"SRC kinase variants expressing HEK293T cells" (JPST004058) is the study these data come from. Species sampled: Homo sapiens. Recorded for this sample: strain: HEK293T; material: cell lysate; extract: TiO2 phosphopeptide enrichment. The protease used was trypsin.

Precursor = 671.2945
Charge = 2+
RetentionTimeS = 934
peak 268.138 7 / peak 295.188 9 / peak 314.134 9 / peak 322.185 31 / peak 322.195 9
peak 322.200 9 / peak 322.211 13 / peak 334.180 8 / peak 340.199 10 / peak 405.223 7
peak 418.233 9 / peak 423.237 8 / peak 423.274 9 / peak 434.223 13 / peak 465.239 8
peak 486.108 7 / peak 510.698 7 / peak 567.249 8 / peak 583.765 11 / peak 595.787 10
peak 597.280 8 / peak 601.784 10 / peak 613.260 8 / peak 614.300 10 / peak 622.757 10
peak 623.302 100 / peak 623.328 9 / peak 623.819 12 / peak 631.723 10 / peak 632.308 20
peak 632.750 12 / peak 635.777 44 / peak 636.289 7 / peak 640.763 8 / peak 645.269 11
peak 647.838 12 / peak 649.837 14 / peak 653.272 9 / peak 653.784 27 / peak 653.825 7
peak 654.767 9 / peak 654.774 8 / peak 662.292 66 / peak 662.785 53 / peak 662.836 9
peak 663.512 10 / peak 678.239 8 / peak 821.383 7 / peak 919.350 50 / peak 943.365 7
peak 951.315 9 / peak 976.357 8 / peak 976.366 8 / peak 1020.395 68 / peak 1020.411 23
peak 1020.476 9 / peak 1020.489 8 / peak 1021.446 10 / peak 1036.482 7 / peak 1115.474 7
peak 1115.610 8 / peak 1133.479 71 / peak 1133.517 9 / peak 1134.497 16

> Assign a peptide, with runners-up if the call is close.
#1 AHLTNQY[Phospho]MQR 0.99

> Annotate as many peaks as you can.
434.223 = y3+, 919.350 = y6+, 1020.395 = y7+, 510.698 = y7++, 1133.479 = y8+, 567.249 = y8++, 635.777 = y9++, 322.185 = b3+, 423.237 = b4+, 1115.474 = y8-H2O+, 405.223 = b4-H2O+, 662.292 = precursor-H2O++, 662.785 = precursor-NH3++

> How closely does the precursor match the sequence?
Calculation gives m/z 671.2921, hence an error of +3.6 ppm.